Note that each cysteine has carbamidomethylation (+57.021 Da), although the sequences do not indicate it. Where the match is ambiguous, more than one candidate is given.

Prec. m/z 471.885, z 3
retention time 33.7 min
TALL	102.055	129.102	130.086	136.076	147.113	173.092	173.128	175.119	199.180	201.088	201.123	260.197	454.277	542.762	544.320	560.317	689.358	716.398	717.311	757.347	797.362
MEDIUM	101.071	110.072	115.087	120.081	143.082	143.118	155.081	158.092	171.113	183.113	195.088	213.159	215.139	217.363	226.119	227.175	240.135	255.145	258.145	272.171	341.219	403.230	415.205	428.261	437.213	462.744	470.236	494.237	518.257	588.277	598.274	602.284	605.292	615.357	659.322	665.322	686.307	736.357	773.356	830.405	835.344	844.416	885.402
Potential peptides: {"AEEPGGHAYETPR": "99%"}
Modifications: none; Formula: C60H88N18O22; Calculated mass: 1412.6321 Da; Backbone bonds with an ion: 8 of 12; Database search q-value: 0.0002; Protein match: Pleckstrin homology domain-containing family A member 6 (PLEKHA6, Q9Y2H5); Location: 882-894; Stretches of unproven order: A1-E2, Y9-T11
Explained peaks: 102.055: imm. E | 110.072: imm. H | 136.076: imm. Y | 158.092: y1-17 | 173.092: a2 | 175.119: y1 | 201.088: b2 | 255.145: y2-17 | 272.171: y2 | 437.213: y7^2 | 494.237: y9^2 | 542.762: y10^2 | 598.274: y11-18^2 | 665.322: y5 | 736.357: y6

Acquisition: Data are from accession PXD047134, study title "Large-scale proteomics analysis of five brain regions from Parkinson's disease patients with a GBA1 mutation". Sample organism: Homo sapiens. Non-targeted proteomics of post-mortem brain tissue from Parkinson's disease patients with a GBA1 mutation, idiopathic Parkinson's disease patients and matched controls. The study asks how protein levels and pathways differ between these groups across five brain regions. Digest: trypsin. The instrument was Q Exactive HF, and the fragmentation method was HCD.